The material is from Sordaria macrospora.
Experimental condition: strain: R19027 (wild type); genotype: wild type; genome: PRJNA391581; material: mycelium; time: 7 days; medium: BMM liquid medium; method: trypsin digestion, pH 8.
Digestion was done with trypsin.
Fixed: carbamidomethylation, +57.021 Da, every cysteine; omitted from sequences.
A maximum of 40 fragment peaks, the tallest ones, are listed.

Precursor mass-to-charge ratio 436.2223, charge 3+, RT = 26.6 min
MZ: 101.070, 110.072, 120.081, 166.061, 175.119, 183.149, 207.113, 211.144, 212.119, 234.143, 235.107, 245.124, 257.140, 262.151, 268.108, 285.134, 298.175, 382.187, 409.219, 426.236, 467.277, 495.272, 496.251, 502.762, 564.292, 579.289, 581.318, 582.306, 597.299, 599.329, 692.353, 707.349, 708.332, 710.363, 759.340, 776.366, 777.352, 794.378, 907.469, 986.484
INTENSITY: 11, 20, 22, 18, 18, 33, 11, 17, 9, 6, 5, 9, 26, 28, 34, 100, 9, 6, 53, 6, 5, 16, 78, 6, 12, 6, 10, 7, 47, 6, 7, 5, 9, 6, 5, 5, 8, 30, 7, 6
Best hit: FHPLSQTSFSR (prob. 99%)
Modified residues: none | Precursor mass error: -1.2 ppm | Intensity explained: 85% | Source protein: Cytochrome P450 monooxygenase (SMACR_07675, A0A8S8ZVN8) | Position in protein: 383-393
Identified fragments:
| m/z | ion |
|---|---|
| 101.070 | imm. Q |
| 110.072 | imm. H |
| 120.081 | imm. F |
| 175.119 | y1+ |
| 183.149 | int. PL-CO |
| 207.113 | int. SF-CO |
| 211.144 | int. PL |
| 235.107 | int. SF |
| 245.124 | y2-NH3+ |
| 257.140 | a2+ |
| 262.151 | y2+ |
| 285.134 | b2+ |
| 298.175 | int. PLS |
| 382.187 | b3+ |
| 409.219 | y3+ |
| 426.236 | int. PLSQ |
| 467.277 | a4+ |
| 495.272 | b4+ |
| 496.251 | y4+ |
| 502.762 | y9-H2O++ |
| 564.292 | b5-H2O+ |
| 579.289 | y5-H2O+ |
| 582.306 | b5+ |
| 597.299 | y5+ |
| 692.353 | b6-H2O+ |
| 707.349 | y6-H2O+ |
| 708.332 | y6-NH3+ |
| 710.363 | b6+ |
| 794.378 | b7-NH3+ |
| 907.469 | y8-H2O+ |